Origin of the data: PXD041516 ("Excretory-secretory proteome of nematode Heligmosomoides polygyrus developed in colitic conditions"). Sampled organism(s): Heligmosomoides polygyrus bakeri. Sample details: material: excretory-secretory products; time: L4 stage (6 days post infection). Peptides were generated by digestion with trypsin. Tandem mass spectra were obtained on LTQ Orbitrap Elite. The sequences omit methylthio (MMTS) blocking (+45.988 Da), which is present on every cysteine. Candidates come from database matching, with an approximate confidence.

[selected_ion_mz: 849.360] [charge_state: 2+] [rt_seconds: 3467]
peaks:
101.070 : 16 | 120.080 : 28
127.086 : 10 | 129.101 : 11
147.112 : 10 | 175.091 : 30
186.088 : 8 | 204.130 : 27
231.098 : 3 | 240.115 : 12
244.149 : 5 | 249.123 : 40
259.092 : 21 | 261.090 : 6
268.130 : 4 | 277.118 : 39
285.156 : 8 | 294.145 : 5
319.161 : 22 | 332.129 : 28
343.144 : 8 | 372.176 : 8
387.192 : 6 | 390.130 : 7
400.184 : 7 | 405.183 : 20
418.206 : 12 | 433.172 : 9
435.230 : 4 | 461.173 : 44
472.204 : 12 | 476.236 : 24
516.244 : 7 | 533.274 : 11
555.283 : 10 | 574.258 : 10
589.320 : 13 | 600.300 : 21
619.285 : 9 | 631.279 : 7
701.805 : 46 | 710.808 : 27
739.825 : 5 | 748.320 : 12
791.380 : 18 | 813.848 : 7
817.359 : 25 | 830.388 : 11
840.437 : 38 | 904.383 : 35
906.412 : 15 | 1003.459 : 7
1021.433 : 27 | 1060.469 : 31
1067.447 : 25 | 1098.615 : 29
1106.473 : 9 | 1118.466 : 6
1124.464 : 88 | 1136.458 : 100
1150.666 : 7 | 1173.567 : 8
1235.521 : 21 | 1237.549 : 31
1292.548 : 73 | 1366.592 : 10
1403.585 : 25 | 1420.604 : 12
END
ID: AMEELGYSDM[Oxidation]HVDGK (prob. 0.99)
Mods: oxidation on M10; Monoisotopic mass: 1696.7073 Da; Share of listed intensity explained: 38%; Bonds covered: 12 of 14; Organism: Heligmosomoides polygyrus; Residues whose order the peaks leave open: D9-M10, H11-V12
Annotated peaks: 1124.464 is y10+ | 461.173 is b4+ | 904.383 is y8+ | 1060.469 is y10-CH4SO+ | 1237.549 is y11+ | 175.091 is a2+ | 332.129 is b3+ | 204.130 is y2+ | 1067.447 is y9+ | 817.359 is y7+ | 319.161 is y3+ | 748.320 is y13++ | 129.101 is y1-H2O+ | 1366.592 is y12+ | 147.112 is y1+ | 555.283 is y5+ | 574.258 is b5+ | 619.285 is y11++ | 433.172 is a4+ | 1106.473 is y10-H2O+ | 372.176 is int EEL | 631.279 is b6+ | 390.130 is int MEE | 813.848 is y14++